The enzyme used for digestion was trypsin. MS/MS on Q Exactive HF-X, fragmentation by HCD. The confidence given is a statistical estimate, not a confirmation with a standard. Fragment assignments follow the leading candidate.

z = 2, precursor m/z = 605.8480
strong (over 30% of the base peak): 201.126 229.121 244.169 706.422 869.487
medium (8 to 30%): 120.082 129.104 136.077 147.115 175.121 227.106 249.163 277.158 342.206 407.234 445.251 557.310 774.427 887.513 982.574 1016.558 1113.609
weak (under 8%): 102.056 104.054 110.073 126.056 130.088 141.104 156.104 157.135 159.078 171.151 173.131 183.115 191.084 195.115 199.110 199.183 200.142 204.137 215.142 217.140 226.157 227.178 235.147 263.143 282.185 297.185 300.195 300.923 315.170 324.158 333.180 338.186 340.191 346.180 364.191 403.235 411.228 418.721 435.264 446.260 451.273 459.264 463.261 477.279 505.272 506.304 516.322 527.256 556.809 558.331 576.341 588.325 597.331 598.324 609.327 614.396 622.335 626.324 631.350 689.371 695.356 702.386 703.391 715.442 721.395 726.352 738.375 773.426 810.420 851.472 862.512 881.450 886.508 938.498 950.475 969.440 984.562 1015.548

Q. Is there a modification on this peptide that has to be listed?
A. Nope.

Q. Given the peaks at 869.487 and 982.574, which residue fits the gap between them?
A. The gap equals 113.087 and corresponds to leucine or isoleucine (L/I), which has a residue mass of 113.084.

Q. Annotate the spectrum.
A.
- 129.104: y1-18
- 130.088: y1-17
- 136.077: imm(Y)
- 147.115: y1
- 199.183: int(LL-28)
- 201.126: a2
- 226.157: y2-18
- 227.178: int(LL)
- 229.121: b2
- 235.147: int(YV-28)
- 244.169: y2
- 249.163: int(LY-28)
- 263.143: int(YV)
- 277.158: int(LY)
- 282.185: int(VTV-18)
- 300.195: int(VTV)
- 342.206: b3
- 346.180: int(YVT-18)
- 364.191: int(YVT)
- 407.234: y3
- 463.261: int(YVTV)
- 477.279: a4
- 505.272: b4
- 506.304: y4
- 597.331: prec-17(2+)
- 706.422: y6
- 851.472: y7-18
- 869.487: y7
- 982.574: y8

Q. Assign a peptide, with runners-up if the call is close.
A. DLLYVTVYPK [99%]

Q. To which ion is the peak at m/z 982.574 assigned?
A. m/z 982.574 corresponds to y8, i.e. the last 8 residues (LYVTVYPK), charge 1+.